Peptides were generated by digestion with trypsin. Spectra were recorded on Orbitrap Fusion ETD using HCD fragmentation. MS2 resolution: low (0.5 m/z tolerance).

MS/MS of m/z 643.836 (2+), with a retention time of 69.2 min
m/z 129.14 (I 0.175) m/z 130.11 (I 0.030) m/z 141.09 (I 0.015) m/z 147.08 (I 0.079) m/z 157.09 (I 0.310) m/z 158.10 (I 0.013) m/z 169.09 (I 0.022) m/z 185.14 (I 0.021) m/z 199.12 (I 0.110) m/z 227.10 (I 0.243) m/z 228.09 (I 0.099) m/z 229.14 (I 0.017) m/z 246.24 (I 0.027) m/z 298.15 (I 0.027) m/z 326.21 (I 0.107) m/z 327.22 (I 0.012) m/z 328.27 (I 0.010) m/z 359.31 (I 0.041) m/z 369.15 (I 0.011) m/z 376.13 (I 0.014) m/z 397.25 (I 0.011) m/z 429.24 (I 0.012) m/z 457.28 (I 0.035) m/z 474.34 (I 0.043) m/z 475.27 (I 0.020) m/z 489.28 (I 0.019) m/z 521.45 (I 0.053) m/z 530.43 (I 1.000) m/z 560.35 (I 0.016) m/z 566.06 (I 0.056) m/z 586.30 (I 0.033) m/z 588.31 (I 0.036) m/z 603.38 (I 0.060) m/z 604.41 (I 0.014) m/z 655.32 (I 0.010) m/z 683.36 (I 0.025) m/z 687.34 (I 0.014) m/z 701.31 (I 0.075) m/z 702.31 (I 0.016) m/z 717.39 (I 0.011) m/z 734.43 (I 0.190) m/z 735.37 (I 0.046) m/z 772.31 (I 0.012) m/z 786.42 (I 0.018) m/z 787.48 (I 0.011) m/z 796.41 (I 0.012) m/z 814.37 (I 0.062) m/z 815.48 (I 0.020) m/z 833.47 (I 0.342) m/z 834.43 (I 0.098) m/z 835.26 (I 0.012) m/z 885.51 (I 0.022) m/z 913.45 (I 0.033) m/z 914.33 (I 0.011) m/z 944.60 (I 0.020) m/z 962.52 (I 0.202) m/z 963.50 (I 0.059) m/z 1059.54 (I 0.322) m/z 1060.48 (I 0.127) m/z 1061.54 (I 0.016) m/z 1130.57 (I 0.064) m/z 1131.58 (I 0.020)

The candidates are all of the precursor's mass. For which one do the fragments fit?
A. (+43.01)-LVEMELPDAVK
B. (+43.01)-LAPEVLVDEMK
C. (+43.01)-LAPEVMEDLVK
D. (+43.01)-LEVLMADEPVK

C fits best. Ion matches (b and y): 5 for A, 10 for B, 14 for C and 7 for D.

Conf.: 85%
Peak identities: 129.14 -> a1 or y1-H2O | 147.08 -> y1 | 157.09 -> b1 | 246.24 -> y2 | 359.31 -> y3 | 457.28 -> y4-NH3 | 474.34 -> y4 | 530.43 -> y9(2+) | 566.06 -> y10(2+) | 586.30 -> y5-NH3 | 603.38 -> y5 | 604.41 -> y5 iso1 | 734.43 -> y6 | 735.37 -> y6 iso1 | 833.47 -> y7 | 834.43 -> y7 iso1 | 962.52 -> y8 | 963.50 -> y8 iso1 | 1059.54 -> y9 | 1060.48 -> y9 iso1 | 1130.57 -> y10 | 1131.58 -> y10 iso1